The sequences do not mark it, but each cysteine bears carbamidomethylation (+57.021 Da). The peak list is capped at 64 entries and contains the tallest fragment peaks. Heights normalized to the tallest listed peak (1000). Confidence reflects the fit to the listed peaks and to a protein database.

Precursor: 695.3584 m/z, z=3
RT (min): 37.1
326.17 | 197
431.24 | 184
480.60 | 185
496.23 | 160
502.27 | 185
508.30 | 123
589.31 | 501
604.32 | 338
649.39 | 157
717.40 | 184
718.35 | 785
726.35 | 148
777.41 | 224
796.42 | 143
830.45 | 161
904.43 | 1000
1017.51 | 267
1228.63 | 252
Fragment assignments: y7 (904.43) | y6 (718.35) | y5 (589.31) | y8 (1017.51) | int(LPD) (326.17) | y4 (502.27) | y3 (431.24) | int(PDLPLL) (649.39)
Match: TTESLPDLPLLWESAQQR
Confidence in the match: good
Molecular formula: C92H146N24O31 | Theoretical neutral mass: 2083.0586 Da | Mass error: -2.5 ppm | Intensity explained: 63% | Backbone bonds with an ion: 6 of 17 | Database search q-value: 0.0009 | Residues whose order the peaks leave open: T1-L10, Q16-R18

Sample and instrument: organism=Myxococcus xanthus. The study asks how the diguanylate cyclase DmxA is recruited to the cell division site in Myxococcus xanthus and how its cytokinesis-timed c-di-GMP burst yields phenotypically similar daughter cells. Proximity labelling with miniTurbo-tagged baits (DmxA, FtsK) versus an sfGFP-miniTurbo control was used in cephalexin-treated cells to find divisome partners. Sample conditions: material: cells; treatment: biotin 100 µM and cephalexin 35 µg/ml; time: 4 h; medium: 1% CTT liquid medium; extract: streptavidin enrichment of biotinylated proteins, on-bead tryptic digest. For digestion, trypsin was used. Measured on Orbitrap Exploris 480 (HCD).